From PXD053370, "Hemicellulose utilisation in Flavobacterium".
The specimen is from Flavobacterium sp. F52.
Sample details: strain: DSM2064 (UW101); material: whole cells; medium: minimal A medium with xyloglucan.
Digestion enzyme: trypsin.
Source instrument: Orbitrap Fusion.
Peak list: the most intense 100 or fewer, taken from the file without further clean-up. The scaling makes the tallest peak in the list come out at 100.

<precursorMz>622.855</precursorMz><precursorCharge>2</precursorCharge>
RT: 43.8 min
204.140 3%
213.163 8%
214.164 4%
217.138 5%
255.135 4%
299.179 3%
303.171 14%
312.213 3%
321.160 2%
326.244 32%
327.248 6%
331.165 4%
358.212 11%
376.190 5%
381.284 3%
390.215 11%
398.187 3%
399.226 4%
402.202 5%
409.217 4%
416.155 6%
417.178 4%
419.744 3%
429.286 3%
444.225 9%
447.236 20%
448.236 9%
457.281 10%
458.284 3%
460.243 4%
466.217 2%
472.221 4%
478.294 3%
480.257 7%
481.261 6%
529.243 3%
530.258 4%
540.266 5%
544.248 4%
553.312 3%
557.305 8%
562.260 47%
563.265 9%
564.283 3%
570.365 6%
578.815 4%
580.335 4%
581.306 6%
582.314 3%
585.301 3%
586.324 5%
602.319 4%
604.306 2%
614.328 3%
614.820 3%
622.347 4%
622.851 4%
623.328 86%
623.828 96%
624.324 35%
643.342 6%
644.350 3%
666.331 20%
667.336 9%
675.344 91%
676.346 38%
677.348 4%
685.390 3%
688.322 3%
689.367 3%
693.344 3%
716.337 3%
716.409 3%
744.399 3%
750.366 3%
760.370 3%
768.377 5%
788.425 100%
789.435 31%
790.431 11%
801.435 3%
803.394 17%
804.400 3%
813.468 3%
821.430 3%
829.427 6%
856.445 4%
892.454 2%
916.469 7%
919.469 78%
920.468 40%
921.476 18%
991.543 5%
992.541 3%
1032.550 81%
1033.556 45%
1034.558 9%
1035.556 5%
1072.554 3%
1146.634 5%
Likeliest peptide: VILMILDGWGK (99%)
Modifications: none
Molecular formula: C59H97N13O14S
Explained intensity: 59%
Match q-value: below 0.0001
Order not fixed by the main ion series: V1-I2, W9-K11
Fragment annotation: 390.215 -> y3+; 447.236 -> y4+; 562.260 -> y5+; 675.344 -> y6+; 788.425 -> y7+; 919.469 -> y8+; 460.243 -> y8++; 1032.550 -> y9+; 213.163 -> b2+; 326.244 -> b3+; 457.281 -> b4+; 570.365 -> b5+; 544.248 -> y5-H2O+; 429.286 -> a4+; 622.851 -> precursor++; 358.212 -> int(ILM); 399.226 -> int(ILDG); 416.155 -> int(DGWG); 472.221 -> int(LDGW); 327.248 -> b3+ isotope; 448.236 -> y4+ isotope; 458.284 -> b4+ isotope; 563.265 -> y5+ isotope; 676.346 -> y6+ isotope; 677.348 -> y6+ 2nd isotope; 789.435 -> y7+ isotope; 920.468 -> y8+ isotope; 921.476 -> y8+ 2nd isotope; 1033.556 -> y9+ isotope; 1034.558 -> y9+ 2nd isotope; 1035.556 -> y9+ 3rd isotope